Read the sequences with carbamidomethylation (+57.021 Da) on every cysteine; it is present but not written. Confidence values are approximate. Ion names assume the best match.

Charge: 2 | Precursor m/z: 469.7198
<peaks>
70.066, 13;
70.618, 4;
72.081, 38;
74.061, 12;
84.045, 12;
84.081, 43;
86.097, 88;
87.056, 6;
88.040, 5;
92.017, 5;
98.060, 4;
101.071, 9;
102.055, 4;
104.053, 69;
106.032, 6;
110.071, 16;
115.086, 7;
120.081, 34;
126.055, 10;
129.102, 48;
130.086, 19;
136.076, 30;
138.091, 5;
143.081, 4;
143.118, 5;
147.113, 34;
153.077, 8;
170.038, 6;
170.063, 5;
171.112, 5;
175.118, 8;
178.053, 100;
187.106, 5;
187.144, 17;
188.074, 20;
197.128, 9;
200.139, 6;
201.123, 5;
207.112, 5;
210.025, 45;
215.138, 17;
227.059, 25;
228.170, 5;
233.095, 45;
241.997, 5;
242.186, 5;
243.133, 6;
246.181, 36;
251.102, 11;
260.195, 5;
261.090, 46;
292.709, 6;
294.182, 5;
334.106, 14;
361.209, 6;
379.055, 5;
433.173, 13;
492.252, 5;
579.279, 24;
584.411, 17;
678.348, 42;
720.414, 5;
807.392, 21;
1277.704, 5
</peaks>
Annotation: [(104.053, "M immonium"), (129.102, "y(1)-H2O"), (261.090, "b(2)"), (233.095, "a(2)"), (84.081, "K-NH3 immonium"), (678.348, "y(6)"), (72.081, "V immonium"), (246.181, "y(2)"), (147.113, "y(1)"), (579.279, "y(5)"), (807.392, "y(7)"), (130.086, "y(1)-NH3"), (334.106, "internal-SMD"), (433.173, "internal-VSMD"), (84.045, "E-H2O immonium"), (361.209, "y(3)"), (492.252, "y(4)"), (88.040, "D immonium"), (228.170, "y(2)-H2O"), (102.055, "E immonium")]
Ranked matches: {"MEVSMDVK": "99%"}
Mods: none
Molecular formula: C38H67N9O14S2
Calculated mass: 937.4249 Da
Cleavages seen: 7 of 7
Stretches of unproven order: none

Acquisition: Sample origin: Flavobacterium johnsoniae. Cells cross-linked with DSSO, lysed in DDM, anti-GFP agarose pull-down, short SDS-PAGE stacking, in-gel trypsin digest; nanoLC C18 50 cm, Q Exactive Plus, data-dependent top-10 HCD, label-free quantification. Recorded for this sample: strain: CJ1827 (streptomycin-resistant derivative of ATCC 17061); material: cell lysate; medium: Casitone Yeast Extract (CYE); extract: anti-GFP co-immunoprecipitation after DSSO cross-linking. Proteins were cut into peptides with trypsin. The measurements were made on Q Exactive Plus. These are deconvoluted peaks, so an ion of higher charge, the precursor included, can appear at its 1+ m/z.